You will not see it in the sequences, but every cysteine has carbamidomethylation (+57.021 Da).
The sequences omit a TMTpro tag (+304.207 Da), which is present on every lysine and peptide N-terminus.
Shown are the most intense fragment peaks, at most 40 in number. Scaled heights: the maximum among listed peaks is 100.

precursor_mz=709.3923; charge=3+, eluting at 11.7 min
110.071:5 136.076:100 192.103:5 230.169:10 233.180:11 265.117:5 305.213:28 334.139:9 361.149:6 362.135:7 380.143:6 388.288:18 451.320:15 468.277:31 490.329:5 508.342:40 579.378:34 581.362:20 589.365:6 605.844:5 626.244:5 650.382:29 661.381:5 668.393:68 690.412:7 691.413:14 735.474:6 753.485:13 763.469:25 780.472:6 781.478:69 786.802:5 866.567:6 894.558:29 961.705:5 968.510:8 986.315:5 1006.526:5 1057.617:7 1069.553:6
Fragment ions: y1 451.320 | y2 508.342 | y3 579.378 | y6 968.510 | y7 1069.553 | b1 468.277 | b2 581.362 | b3 668.393 | b4 781.478 | b5 894.558 | b6 1057.617 | y2-H2O 490.329 | y4-H2O 690.412 | b3-H2O 650.382 | b4-H2O 763.469 | a4 753.485 | a5 866.567 | int. YT 265.117 | int. YTN(-nh3) 362.135 | immonium Y 136.076 | whole tag 305.213
Putative peptide: YISLIYTN(-nh3)YEAGK [medium, 70%]
Precursor neutral mass: 2125.155 Da

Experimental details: The sample analysed here came from Homo sapiens. Sample details: run type: fraction series; material: spinal cord tissue; extract: high-pH reversed-phase peptide fraction; fraction: 24. Protein digestion was performed with trypsin. Fragmentation by HCD; spectra measured on Orbitrap Astral.